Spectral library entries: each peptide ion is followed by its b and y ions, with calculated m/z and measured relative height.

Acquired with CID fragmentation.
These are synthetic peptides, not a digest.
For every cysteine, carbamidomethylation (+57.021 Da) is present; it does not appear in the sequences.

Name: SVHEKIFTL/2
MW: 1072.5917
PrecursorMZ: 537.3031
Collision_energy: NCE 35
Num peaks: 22
187.11 1 b2
227.11 1 b4(2+)
233.15 6 y2
291.16 1 b5(2+)
311.20 1 y5(2+)
324.17 5 b3
347.70 1 b6(2+)
380.22 2 y3
421.23 3 b7(2+)
444.25 100 y7(2+)
453.21 6 b4
471.76 22 b8(2+)
493.30 3 y4
493.79 3 y8(2+)
581.30 2 b5
621.40 4 y5
694.39 4 b6
750.44 11 y6
841.46 8 b7
887.50 6 y7
942.50 2 b8
986.57 1 y8

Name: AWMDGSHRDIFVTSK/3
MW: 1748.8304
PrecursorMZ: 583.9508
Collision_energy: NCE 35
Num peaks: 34
168.10 1 y3(2+)
217.63 1 y4(2+)
234.14 1 y2
258.12 12 b2
291.17 1 y5(2+)
335.19 1 y3
389.16 1 b3
393.16 1 b7(2+)
405.22 1 y7(2+)
434.26 1 y4
471.21 1 b8(2+)
483.27 1 y8(2+)
504.19 1 b4
528.72 2 b9(2+)
551.80 2 y9(2+)
561.21 1 b5
595.32 1 y10(2+)
623.83 15 y11(2+)
648.24 1 b6
658.80 1 b11(2+)
681.34 22 y12(2+)
694.41 1 y6
708.33 1 b12(2+)
746.86 100 y13(2+)
758.85 1 b13(2+)
785.30 1 b7
802.37 1 b14(2+)
809.44 1 y7
839.90 3 y14(2+)
941.40 1 b8
965.54 1 y8
1102.60 1 y9
1169.52 1 b10
1189.63 1 y10

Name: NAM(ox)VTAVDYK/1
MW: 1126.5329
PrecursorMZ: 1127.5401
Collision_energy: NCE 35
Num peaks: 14
333.12 10 b3
425.20 15 y3
432.19 17 b4
524.27 44 y4
533.24 16 b5
595.31 40 y5
604.28 55 b6
696.36 58 y6
703.34 100 b7
795.42 28 y7
818.37 79 b8
942.46 23 y8
981.43 58 b9
1013.50 15 y9

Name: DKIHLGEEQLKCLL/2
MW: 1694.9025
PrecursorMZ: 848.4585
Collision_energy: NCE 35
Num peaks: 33
244.13 1 b2
245.19 1 y2
357.21 4 b3
397.21 2 b7(2+)
405.22 3 y3
452.25 2 y7(2+)
494.27 4 b4
533.31 5 y4
545.28 3 y9(2+)
582.31 2 b10(2+)
607.36 9 b5
646.35 9 b11(2+)
646.40 9 y5
664.38 4 b6
670.36 12 y11(2+)
726.37 29 b12(2+)
726.90 29 y12(2+)
774.45 14 y6
782.91 89 b13(2+)
790.95 100 y13(2+)
793.42 9 b7
903.50 3 y7
922.46 4 b8
1032.54 3 y8
1050.52 4 b9
1089.56 9 y9
1163.61 12 b10
1202.64 7 y10
1291.70 11 b11
1339.70 9 y11
1451.73 1 b12
1452.79 2 y12
1564.82 1 b13

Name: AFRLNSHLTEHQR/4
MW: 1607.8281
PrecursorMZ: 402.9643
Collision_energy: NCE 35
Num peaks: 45
147.42 3 y3(3+)
152.09 1 y2(2+)
175.12 14 y1
188.11 2 b3(2+)
190.43 1 y4(3+)
219.11 6 b2
220.62 37 y3(2+)
224.11 1 y5(3+)
244.65 2 b4(2+)
276.15 7 b7(3+)
285.14 12 y4(2+)
301.67 14 b5(2+)
303.18 77 y2
307.49 39 y7(3+)
313.84 2 b8(3+)
335.67 21 y5(2+)
336.51 30 y8(3+)
345.19 7 b6(2+)
347.53 7 b9(3+)
375.21 22 b3
392.21 87 y6(2+)
412.21 3 y10(3+)
413.72 17 b7(2+)
436.23 16 b11(3+)
440.24 26 y3
460.74 47 y7(2+)
464.25 40 y11(3+)
470.26 15 b8(2+)
488.30 9 b4
504.25 18 y8(2+)
513.27 100 y12(3+)
520.79 16 b9(2+)
561.28 6 y9(2+)
569.28 14 y4
585.31 47 b10(2+)
602.34 21 b5
617.82 2 y10(2+)
670.33 22 y5
689.37 13 b6
769.40 1 y12(2+)
783.41 7 y6
826.43 2 b7
939.52 1 b8
1040.56 1 b9
1169.61 1 b10

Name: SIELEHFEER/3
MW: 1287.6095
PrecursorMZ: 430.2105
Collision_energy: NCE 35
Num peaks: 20
175.12 1 y1
201.12 28 b2
217.11 1 y3(2+)
290.64 1 y4(2+)
304.16 4 y2
330.17 4 b3
355.18 1 b6(2+)
433.20 1 y3
443.25 1 b4
544.75 100 y8(2+)
557.76 1 b9(2+)
572.29 1 b5
580.27 2 y4
601.30 5 y9(2+)
709.35 1 b6
717.33 1 y5
846.37 1 y6
856.42 1 b7
959.46 1 y7
985.46 1 b8

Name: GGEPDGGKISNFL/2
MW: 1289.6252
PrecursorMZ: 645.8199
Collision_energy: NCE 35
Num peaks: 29
244.09 2 b3
279.17 4 y2
341.15 1 b4
361.22 1 y6(2+)
393.21 1 y3
406.20 1 b9(2+)
418.24 1 y8(2+)
449.72 1 b10(2+)
456.17 2 b5
480.25 2 y4
506.74 1 b11(2+)
513.19 2 b6
524.28 100 y10(2+)
570.22 2 b7
580.27 28 b12(2+)
588.80 3 y11(2+)
593.33 2 y5
617.31 1 y12(2+)
698.31 3 b8
721.42 1 y6
778.45 2 y7
811.39 5 b9
835.47 4 y8
898.43 4 b10
950.49 2 y9
1012.47 7 b11
1047.55 10 y10
1159.54 1 b12
1176.59 1 y11

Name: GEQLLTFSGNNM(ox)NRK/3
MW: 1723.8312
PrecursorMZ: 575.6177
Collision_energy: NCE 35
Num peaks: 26
187.07 7 b2
282.65 1 y4(2+)
303.21 1 y2
315.13 13 b3
396.69 1 y6(2+)
417.26 1 y3
425.20 7 y7(2+)
428.21 13 b4
468.72 11 y8(2+)
541.30 19 b5
542.25 28 y9(2+)
564.29 5 y4
592.78 87 y10(2+)
642.35 8 b6
649.32 54 y11(2+)
678.34 1 y5
705.86 45 y12(2+)
769.89 100 y13(2+)
789.41 2 b7
789.87 2 b14(2+)
792.38 1 y6
834.41 1 y14(2+)
849.40 1 y7
876.45 2 b8
933.47 1 b9
936.43 1 y8

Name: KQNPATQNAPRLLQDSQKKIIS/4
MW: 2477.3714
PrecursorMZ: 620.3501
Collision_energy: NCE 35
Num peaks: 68
186.11 1 b3(2+)
196.81 1 y5(3+)
219.13 5 y2
234.63 2 b4(2+)
239.49 6 y6(3+)
257.16 6 b2
270.15 3 b5(2+)
320.67 4 b6(2+)
332.22 1 y3
358.74 2 y6(2+)
371.20 10 b3
387.23 1 y10(3+)
402.25 50 y7(2+)
441.73 6 b8(2+)
459.77 5 y8(2+)
460.31 8 y4
468.26 9 b4
477.24 16 b9(2+)
478.27 4 b13(3+)
520.96 4 b14(3+)
523.80 7 y9(2+)
525.77 5 b10(2+)
532.99 14 y14(3+)
539.29 10 b5
559.30 18 b15(3+)
580.34 16 y10(2+)
588.31 36 b16(3+)
588.41 36 y5
613.69 3 y16(3+)
631.00 7 b17(3+)
640.34 6 b6
647.37 17 y17(3+)
660.36 11 b12(2+)
671.05 9 y18(3+)
673.70 5 b18(3+)
703.40 48 y19(3+)
714.93 3 y12(2+)
716.39 38 b19(3+)
716.47 38 y6
716.90 38 b13(2+)
741.41 64 y20(3+)
754.09 49 b20(3+)
763.46 31 y13(2+)
768.40 5 b7
780.93 19 b14(2+)
784.10 74 y21(3+)
791.78 29 b21(3+)
798.98 14 y14(2+)
803.50 35 y7
838.45 100 b15(2+)
856.00 26 y15(2+)
881.96 6 b16(2+)
882.44 10 b8
918.53 20 y8
920.03 9 y16(2+)
945.99 17 b17(2+)
953.48 3 b9
970.55 20 y17(2+)
1006.07 6 y18(2+)
1010.04 6 b18(2+)
1046.58 3 y9
1050.53 1 b10
1054.59 27 y19(2+)
1111.62 1 y20(2+)
1130.63 1 b20(2+)
1159.67 1 y10
1206.63 1 b11
1272.75 1 y11

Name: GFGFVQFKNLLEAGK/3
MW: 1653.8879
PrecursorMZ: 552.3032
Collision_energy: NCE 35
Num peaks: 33
202.61 1 y4(2+)
205.10 5 b2
259.15 1 y5(2+)
262.12 2 b3
275.17 1 y3
315.69 1 y6(2+)
372.72 1 y7(2+)
404.21 3 y4
409.19 2 b4
436.76 1 y8(2+)
456.24 1 b8(2+)
508.26 1 b5
510.30 1 y9(2+)
513.26 1 b9(2+)
517.30 5 y5
569.81 3 b10(2+)
574.33 3 y10(2+)
623.86 8 y11(2+)
626.35 1 b11(2+)
630.38 1 y6
636.31 1 b6
690.87 1 b12(2+)
697.40 5 y12(2+)
725.91 100 y13(2+)
744.43 2 y7
754.90 1 b14(2+)
783.38 1 b7
799.44 1 y14(2+)
872.52 1 y8
911.48 1 b8
1019.59 1 y9
1025.52 1 b9
1138.60 1 b10

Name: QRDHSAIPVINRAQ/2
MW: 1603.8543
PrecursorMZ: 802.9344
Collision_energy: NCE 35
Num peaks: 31
285.17 7 b2
374.21 2 y3
399.24 2 y7(2+)
400.19 43 b3
453.23 4 b8(2+)
488.26 5 y4
491.30 11 y9(2+)
502.77 3 b9(2+)
537.25 8 b4
559.31 9 b10(2+)
601.34 6 y5
603.34 41 y11(2+)
616.33 3 b11(2+)
624.28 3 b5
694.38 25 b12(2+)
695.32 12 b6
700.41 6 y6
729.90 18 b13(2+)
738.91 18 y13(2+)
797.46 19 y7
808.41 10 b7
905.46 1 b8
910.55 8 y8
981.58 9 y9
1004.53 6 b9
1068.62 12 y10
1117.61 6 b10
1205.67 100 y11
1231.65 3 b11
1320.70 15 y12
1476.80 1 y13

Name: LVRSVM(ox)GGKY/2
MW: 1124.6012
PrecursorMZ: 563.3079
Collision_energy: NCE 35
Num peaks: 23
182.08 5 y1
213.16 2 b2
278.18 1 b5(2+)
286.13 1 y5(2+)
310.18 3 y2
335.67 1 y6(2+)
367.20 1 y3
369.26 4 b3
379.18 1 y7(2+)
408.72 1 b8(2+)
424.22 4 y4
456.29 1 b4
457.23 2 y8(2+)
472.77 100 b9(2+)
571.25 1 y5
670.32 1 y6
702.40 13 b6
757.35 2 y7
759.42 5 b7
816.44 25 b8
913.46 2 y8
944.53 12 b9
1012.52 1 y9

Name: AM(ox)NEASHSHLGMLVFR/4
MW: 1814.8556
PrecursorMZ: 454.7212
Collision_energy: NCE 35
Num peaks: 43
175.12 7 y1
211.13 7 y3(2+)
219.08 7 b2
267.67 5 y4(2+)
322.19 42 y2
327.80 3 b9(3+)
333.12 5 b3
333.19 5 y5(2+)
353.86 4 y9(3+)
379.15 7 b7(2+)
384.50 50 b11(3+)
399.55 9 y10(3+)
418.25 11 y7(2+)
421.26 58 y3
422.67 29 b8(2+)
428.18 27 b12(3+)
428.56 27 y11(3+)
462.17 3 b4
491.20 24 b9(2+)
495.25 10 y13(3+)
498.90 9 b14(3+)
530.29 9 y9(2+)
533.20 100 b5
533.27 100 y14(3+)
534.34 47 y4
547.74 5 b10(2+)
576.25 53 b11(2+)
582.28 37 y15(3+)
598.82 11 y10(2+)
620.23 2 b6
641.77 60 b12(2+)
665.38 10 y5
677.86 4 y12(2+)
698.31 35 b13(2+)
722.40 13 y6
742.38 2 y13(2+)
747.85 3 b14(2+)
757.29 1 b7
821.38 1 b15(2+)
835.49 2 y7
844.33 1 b8
981.38 1 b9
1059.58 1 y9

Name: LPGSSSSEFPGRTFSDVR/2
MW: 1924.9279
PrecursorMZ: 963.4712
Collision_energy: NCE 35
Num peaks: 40
274.19 18 y2
355.20 1 b4
389.21 1 y3
442.23 1 b5
476.25 1 y4
529.26 1 b6
591.31 2 y10(2+)
616.29 3 b7
623.31 2 y5
652.32 1 b13(2+)
699.34 2 y12(2+)
724.36 4 y6
742.86 1 y13(2+)
745.34 4 b8
769.37 1 b15(2+)
826.88 3 b16(2+)
829.89 3 y15(2+)
858.40 19 y16(2+)
876.42 4 b17(2+)
880.46 1 y7
892.40 4 b9
906.93 4 y17(2+)
937.48 4 y8
989.46 1 b10
1034.54 3 y9
1046.48 1 b11
1181.61 10 y10
1202.58 3 b12
1303.63 1 b13
1310.65 1 y11
1397.68 1 y12
1450.70 1 b14
1484.71 1 y13
1537.73 1 b15
1571.74 1 y14
1652.76 100 b16
1658.78 1 y15
1715.80 1 y16
1751.82 3 b17
1812.85 1 y17